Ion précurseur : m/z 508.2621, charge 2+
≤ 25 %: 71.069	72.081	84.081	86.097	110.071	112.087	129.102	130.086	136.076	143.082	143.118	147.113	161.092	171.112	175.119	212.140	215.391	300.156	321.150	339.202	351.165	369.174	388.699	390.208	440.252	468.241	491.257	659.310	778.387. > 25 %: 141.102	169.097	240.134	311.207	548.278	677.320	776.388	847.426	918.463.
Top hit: PAAVEGTTNR
Estimated probability: 0.99
PTMs: none
Chemical formula: C41H70N14O16
Explained intensity: 93%
Cleavages seen: 8 of 9
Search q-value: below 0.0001
From protein: H15 domain-containing protein (100121809, A0A7M7LMQ1)
Position in protein: 2-11
Observed mass: 1014.510 Da
Order not fixed by the main ion series: T8-N9
Matched peaks: 72.081 [imm V]; 112.087 [imm R-NH3]; 141.102 [a2]; 143.082 [internal-AA]; 143.118 [internal-AV-CO]; 169.097 [b2]; 171.112 [internal-AV]; 175.119 [y1]; 212.140 [a3]; 240.134 [b3]; 300.156 [internal-AVE]; 311.207 [a4]; 339.202 [b4]; 388.699 [y7 2+]; 390.208 [y3]; 440.252 [a5]; 468.241 [b5]; 491.257 [y4]; 548.278 [y5]; 659.310 [y6-H2O]; 677.320 [y6]; 776.388 [y7]; 847.426 [y8]; 918.463 [y9]

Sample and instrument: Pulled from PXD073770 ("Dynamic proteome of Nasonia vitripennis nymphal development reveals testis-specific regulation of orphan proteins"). Species sampled: Nasonia vitripennis. The digest was prepared with trypsin. Note that the instrument was Q Exactive HF.